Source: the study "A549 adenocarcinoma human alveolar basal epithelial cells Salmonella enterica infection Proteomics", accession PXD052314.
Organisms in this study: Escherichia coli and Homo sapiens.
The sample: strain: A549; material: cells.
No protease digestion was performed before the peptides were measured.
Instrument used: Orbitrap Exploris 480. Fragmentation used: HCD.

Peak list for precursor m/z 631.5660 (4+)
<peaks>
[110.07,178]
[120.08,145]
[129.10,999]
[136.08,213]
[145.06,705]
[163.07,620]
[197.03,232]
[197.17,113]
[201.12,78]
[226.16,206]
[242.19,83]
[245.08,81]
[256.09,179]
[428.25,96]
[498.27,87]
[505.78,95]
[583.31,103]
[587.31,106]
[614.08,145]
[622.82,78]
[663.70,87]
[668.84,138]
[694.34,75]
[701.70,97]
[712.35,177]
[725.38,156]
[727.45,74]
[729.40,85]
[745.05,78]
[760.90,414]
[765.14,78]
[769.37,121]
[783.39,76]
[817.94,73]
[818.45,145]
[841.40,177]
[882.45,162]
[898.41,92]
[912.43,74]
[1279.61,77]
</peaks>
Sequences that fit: {"KIADM(+15.99)GHLKYYLAPKIEDEEGS": "secure"}
Error: -0.6 ppm; Intensity explained: 56%; From protein: Proliferating cell nuclear antigen (PCNA, P12004); Residues: 240-261; Taxon: Homo sapiens; Measured neutral mass: 2522.235 Da; Order not fixed by the main ion series: K1-I2, A3-D4, M5-H7, P14-D18, G21-S22
Peaks accounted for: {"y2-18": 145.06, "y2": 163.07, "b13^2+": 760.90, "imm(Y)": 136.08, "internal PK": 226.16, "imm(H)": 110.07, "internal PKIEDE": 712.35, "b8": 882.45, "b12^2+": 725.38, "b8-64": 818.45, "b11^2+": 668.84, "b7": 769.37, "b10^2+": 587.31, "internal PKIED": 583.31, "b18^3+": 701.70, "b4": 428.25, "b9^2+": 505.78, "b2": 242.19, "internal ED": 245.08}